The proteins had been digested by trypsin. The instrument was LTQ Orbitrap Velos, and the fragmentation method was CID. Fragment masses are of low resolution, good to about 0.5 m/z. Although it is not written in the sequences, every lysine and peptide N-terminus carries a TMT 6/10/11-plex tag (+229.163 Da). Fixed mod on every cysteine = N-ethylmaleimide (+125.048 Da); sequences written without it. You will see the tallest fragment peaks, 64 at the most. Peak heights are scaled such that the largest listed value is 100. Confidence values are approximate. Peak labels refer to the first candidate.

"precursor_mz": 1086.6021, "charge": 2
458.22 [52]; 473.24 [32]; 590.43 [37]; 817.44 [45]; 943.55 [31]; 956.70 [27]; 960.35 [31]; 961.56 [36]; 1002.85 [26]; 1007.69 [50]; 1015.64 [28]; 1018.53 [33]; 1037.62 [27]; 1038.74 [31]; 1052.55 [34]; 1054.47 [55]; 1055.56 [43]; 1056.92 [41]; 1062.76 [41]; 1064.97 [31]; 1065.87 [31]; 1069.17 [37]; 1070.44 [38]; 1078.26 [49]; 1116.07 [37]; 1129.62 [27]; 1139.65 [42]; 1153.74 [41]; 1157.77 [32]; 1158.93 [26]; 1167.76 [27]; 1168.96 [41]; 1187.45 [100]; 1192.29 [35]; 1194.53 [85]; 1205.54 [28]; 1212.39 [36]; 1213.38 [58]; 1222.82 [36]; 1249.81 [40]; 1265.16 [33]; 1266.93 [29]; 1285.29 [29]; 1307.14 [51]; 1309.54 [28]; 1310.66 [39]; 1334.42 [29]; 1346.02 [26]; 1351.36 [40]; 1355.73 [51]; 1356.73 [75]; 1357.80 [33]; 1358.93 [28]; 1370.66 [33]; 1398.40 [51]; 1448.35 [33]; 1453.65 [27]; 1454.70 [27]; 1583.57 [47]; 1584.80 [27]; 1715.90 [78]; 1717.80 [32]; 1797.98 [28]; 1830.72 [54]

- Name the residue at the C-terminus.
  Lysine, written K.

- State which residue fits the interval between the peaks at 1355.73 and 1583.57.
  That is a gap of 227.84, so it matches cysteine (C) with N-ethylmaleimide (residue mass 228.06).

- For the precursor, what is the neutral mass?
  It comes to 2171.190 Da, via (m/z − 1.00728) × 2.

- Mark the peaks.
  590.43 (y3); 960.35 (y6); 1187.45 (y8); 1355.73 (y10); 1583.57 (y11); 458.22 (b2); 817.44 (b4); 1212.39 (b8); 1453.65 (b10); 1194.53 (b8-H2O); 1454.70 (b10 isotope)

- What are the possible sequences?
  IDMCPANILQETLK [99%]

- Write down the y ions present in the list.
  y3, y6, y8, y10 and y11.